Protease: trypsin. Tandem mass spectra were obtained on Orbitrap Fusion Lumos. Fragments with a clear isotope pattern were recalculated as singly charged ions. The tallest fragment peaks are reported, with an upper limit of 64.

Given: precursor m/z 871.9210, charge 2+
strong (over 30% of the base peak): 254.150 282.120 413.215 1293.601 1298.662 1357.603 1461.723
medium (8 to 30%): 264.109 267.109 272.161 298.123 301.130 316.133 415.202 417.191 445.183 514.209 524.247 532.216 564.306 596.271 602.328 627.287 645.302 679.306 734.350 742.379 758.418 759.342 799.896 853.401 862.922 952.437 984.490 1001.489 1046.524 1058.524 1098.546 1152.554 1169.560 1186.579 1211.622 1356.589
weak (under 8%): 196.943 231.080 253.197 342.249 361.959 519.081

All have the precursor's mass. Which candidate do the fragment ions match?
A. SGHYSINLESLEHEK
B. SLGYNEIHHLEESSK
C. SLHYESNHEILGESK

SGHYSINLESLEHEK, candidate A.

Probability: 99%
Peak identities: 413.215 [y3], 742.379 [y6], 1098.546 [y9], 1211.622 [y10], 1298.662 [y11], 1461.723 [y12], 799.896 [y13^2], 282.120 [b3], 445.183 [b4], 532.216 [b5], 645.302 [b6], 759.342 [b7], 734.350 [b13^2], 524.247 [y4-18], 853.401 [y7-18], 264.109 [b3-18], 514.209 [b5-18], 627.287 [b6-18], 417.191 [a4], 862.922 [precursor-18^2], 267.109 [int EH], 301.130 [int HY]